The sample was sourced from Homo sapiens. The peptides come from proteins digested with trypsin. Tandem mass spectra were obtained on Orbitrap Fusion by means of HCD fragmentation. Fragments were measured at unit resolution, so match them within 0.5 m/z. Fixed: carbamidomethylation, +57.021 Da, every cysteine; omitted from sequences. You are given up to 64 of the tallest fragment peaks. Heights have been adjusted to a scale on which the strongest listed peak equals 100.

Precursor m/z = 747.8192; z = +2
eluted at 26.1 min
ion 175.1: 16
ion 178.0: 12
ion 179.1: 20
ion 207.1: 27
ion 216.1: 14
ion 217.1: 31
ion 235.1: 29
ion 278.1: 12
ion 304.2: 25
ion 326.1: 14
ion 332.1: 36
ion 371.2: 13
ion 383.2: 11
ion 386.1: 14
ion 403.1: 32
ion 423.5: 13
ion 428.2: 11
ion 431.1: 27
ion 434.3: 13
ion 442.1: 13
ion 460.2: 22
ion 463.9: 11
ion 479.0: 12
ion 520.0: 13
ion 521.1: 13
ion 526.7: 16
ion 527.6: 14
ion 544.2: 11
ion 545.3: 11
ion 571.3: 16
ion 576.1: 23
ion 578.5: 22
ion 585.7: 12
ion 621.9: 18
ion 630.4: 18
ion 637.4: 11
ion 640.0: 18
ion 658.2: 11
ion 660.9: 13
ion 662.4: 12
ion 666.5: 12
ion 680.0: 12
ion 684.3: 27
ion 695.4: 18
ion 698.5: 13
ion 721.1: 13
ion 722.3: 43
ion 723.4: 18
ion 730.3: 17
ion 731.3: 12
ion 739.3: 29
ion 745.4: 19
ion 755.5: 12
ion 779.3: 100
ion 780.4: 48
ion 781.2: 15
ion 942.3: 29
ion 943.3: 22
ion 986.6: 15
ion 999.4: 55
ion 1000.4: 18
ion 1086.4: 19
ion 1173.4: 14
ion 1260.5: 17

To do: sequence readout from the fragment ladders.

Charge 2+ and m/z 747.8192 put the neutral mass of the precursor at 1493.624 Da.

The y series goes from the C-terminus, and its starting value is water plus a proton (19.018):
y1 179.1: +160.1 = C(+57.02)
y2 278.1: +99.0 = V
y3 434.3: +156.2 = R
y4 521.1: +86.8 = S
y? 722.3: +201.2 = possibly N + S
y? 779.3: +57.0 = G
y? 942.3: +163.0 = Y
y? 999.4: +57.1 = G
y? 1086.4: +87.0 = S
y? 1173.4: +87.0 = S
y? 1260.5: +87.1 = S
From the last y ion to the intact peptide (MH+): 234.1 = possibly A + Y, or F + S, or H + P, or M(+15.99) + S

From these steps alone: <234.1>SSSGYG<201.2>SRVC.

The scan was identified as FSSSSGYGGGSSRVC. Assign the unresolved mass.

234.1 Da is FS, whose residues add up to 234.100.
201.2 Da is GGS, whose residues add up to 201.075.
Its calculated mass is 1493.621 Da, and the precursor gives 1493.624.

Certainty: 0.99
Identified fragments: y1 = 179.1, y2 = 278.1, y3 = 434.3, y4 = 521.1, y7 = 722.3, y8 = 779.3, y9 = 942.3, y10 = 999.4, y11 = 1086.4, y12 = 1173.4, y13 = 1260.5, b2 = 235.1, b2-18 = 217.1, a2 = 207.1, y7 iso1 = 723.4, y8 iso1 = 780.4, y9 iso1 = 943.3, y10 iso1 = 1000.4